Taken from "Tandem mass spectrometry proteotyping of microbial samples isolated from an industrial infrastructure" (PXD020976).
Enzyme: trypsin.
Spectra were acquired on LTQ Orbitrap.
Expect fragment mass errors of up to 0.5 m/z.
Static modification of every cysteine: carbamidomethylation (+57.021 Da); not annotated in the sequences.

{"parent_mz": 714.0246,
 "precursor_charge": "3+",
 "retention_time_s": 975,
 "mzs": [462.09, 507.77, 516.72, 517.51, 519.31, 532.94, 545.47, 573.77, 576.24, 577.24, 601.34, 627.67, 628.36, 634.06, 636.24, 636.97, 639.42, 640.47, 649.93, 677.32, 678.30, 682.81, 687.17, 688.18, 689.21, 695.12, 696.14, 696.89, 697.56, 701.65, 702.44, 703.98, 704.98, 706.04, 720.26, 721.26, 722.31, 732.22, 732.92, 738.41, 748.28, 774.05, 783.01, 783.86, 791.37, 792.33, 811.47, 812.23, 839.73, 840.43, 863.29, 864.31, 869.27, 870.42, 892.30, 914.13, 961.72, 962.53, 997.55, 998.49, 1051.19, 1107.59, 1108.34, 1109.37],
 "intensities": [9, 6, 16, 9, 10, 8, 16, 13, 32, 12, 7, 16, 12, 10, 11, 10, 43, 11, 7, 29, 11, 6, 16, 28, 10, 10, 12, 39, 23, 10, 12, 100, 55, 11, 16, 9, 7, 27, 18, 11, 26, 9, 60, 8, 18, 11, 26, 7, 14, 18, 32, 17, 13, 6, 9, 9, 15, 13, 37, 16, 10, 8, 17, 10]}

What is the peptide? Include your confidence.
  GKKPDVIMYGGMDATGGPFAK 0.99

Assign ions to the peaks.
[(783.01, "b15(2+)"), (639.42, "b12(2+)"), (696.89, "b13(2+)"), (997.55, "b20(2+)"), (576.24, "y6"), (863.29, "y9"), (677.32, "y7"), (732.22, "b14(2+)"), (748.28, "y8"), (811.47, "b16(2+)"), (1108.34, "y12"), (864.31, "y9 13C"), (839.73, "b17(2+)"), (573.77, "b11(2+)"), (577.24, "y6 13C"), (738.41, "b7"), (636.24, "y13(2+)"), (678.30, "y7 13C"), (1109.37, "y12 13C"), (519.31, "y5"), (701.65, "y14(2+)"), (462.09, "y4")]

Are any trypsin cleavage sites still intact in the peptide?
1 found, after K2.

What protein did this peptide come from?
Branched-chain amino acid ABC transporter substrate-binding protein (C0Q88_17500, A0A2N4TNV7, Ralstonia pickettii), residues 243 to 263; the same sequence is also encoded elsewhere (other genes: 2).

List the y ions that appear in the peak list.
y4, y5, y6, y7, y8, y9, y12, y13 and y14.

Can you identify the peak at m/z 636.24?
The ion at m/z 636.24 is y13(2+), corresponding to the last 13 residues (YGGMDATGGPFAK), charge 2+.